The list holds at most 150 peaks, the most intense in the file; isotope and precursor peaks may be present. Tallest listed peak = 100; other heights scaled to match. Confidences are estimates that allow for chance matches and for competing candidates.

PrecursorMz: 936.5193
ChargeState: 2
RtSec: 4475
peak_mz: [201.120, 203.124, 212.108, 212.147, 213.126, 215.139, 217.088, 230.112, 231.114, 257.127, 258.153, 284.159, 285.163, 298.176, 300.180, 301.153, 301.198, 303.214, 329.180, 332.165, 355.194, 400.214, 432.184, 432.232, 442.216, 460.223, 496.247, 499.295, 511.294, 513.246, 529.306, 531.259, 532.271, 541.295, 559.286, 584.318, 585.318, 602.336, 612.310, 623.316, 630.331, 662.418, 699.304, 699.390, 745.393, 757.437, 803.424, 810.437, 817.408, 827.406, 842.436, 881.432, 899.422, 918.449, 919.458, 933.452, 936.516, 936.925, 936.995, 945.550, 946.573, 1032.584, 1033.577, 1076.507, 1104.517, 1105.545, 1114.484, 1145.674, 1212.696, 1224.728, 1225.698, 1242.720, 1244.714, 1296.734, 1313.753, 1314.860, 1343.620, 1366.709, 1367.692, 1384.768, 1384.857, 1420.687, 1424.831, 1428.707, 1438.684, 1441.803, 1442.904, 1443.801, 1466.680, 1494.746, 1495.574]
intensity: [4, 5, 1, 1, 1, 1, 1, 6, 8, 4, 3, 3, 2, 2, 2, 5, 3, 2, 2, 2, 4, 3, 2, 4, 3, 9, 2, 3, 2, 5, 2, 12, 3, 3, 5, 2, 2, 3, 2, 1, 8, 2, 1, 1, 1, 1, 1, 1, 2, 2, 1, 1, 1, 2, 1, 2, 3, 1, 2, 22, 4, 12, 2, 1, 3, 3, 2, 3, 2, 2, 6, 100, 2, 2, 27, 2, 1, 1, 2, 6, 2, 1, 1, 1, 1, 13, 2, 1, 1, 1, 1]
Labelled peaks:
* 945.550 = y8
* 1032.584 = y9
* 1145.674 = y10
* 1242.720 = y11
* 1313.753 = y12
* 1384.768 = y13
* 1441.803 = y14
* 231.114 = b2
* 559.286 = b6
* 630.331 = b7
* 1224.728 = y11-H2O
* 1225.698 = y11-NH3
* 1296.734 = y12-NH3
* 612.310 = b7-H2O
* 203.124 = a2
* 602.336 = a7
* 936.516 = precursor^2
* 230.112 = int(TGA)
* 284.159 = int(PSV)
* 298.176 = int(PIS)
* 329.180 = int(VTGA)
* 332.165 = int(MVT)
Peptide call: VMVTGAAPISPSVLNFLR
Confidence: fairly high
Not ruled out: none close
Formula: C85H142N22O23S; Error: -5.3 ppm; Observed mass: 1871.024 Da; Order not fixed by the main ion series: V1-M2, V3-T4, P11-R18

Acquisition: organism=Oncorhynchus mykiss. Sample conditions: material: posterior intestinal mucosa; treatment: mock exposure (sterile tryptic soya broth); time: 3 days post exposure; extract: FASP tryptic digest. The enzyme used for digestion was trypsin. Measured on TripleTOF 5600.